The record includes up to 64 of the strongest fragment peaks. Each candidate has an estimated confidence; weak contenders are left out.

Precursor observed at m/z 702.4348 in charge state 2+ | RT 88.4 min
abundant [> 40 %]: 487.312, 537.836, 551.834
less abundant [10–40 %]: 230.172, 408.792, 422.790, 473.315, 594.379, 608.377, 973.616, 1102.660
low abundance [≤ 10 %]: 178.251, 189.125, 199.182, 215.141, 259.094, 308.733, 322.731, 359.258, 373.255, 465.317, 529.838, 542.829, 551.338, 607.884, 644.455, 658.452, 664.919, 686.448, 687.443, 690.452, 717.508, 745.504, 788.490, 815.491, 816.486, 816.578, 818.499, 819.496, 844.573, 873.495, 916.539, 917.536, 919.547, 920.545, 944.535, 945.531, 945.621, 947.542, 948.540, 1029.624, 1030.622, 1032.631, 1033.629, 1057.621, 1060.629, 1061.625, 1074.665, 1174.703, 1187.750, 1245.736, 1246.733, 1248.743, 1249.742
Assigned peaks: y2 (189.125), whole tag (230.172), EE internal (259.094), b4(2+) (422.790), b5(2+) (487.312), b6-H2O(2+) (542.829), b6(2+) (551.834), b7(2+) (608.377), b2 (644.455), b8(2+) (664.919), a3 (717.508), b3 (745.504), a4 (816.578), b4 (844.573), a5 (945.621), b5 (973.616), a6 (1074.665), b6 (1102.660)
Best match: (tmt)-GK(tmt)TVEEILG (0.99)
Modified residues: a TMT 6/10/11-plex tag on the N-terminus and a TMT 6/10/11-plex tag on K2 | Calculated monoisotopic mass: 1402.8437 Da | Error: +8.1 ppm | Explained intensity: 53% | Backbone bonds with an ion: 7 of 8 | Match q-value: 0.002 | Protein: Small ribosomal subunit protein uS5 (rpsE, B8G1Y3) | Protein positions: 158-166 | Protein's organism: Desulfitobacterium hafniense | Precursor neutral mass: 1402.855 Da | Order not shown by the fragments: G1-K2

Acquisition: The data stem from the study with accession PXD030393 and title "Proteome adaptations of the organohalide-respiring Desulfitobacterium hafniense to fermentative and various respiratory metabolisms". The sample comes from Desulfitobacterium hafniense DCB-2. Sample conditions: strain: DCB-2; material: cells; extract: OFF-Gel peptide fraction; fraction: 02. The digestion used trypsin. Measured on Orbitrap Fusion Lumos (HCD).